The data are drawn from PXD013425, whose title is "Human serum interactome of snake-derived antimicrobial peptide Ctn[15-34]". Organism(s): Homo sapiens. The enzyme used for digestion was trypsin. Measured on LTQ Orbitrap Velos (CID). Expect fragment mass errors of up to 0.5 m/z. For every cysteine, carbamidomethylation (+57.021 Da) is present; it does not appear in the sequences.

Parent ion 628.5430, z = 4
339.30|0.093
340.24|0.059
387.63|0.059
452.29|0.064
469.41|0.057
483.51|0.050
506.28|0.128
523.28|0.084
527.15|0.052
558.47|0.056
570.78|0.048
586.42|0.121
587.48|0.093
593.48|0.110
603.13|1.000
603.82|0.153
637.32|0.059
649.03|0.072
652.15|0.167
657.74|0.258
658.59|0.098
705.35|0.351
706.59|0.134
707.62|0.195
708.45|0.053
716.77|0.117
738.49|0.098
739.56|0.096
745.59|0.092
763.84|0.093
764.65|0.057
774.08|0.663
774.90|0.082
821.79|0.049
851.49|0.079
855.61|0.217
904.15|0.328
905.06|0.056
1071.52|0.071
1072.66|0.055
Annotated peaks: {"y12++": 716.77, "y13++": 745.59, "y14++": 774.08, "y15++": 855.61, "y15+++": 570.78, "y16++": 904.15, "y16+++": 603.13, "y17+++": 652.15, "b5": 558.47, "b6": 705.35, "b8++": 483.51}
Suggested sequence: GKCVLFPYGGCQGN[Deamidated]GNKFYSEK - likely or GKCVLFPYGGCQGNGN[Deamidated]KFYSEK - long shot or GKCVLFPYGGCQ[Deamidated]GNGNKFYSEK - long shot
From protein: Protein AMBP (AMBP, P02760)
Position in protein: 310-331
Species: Homo sapiens
Precursor neutral mass: 2510.143 Da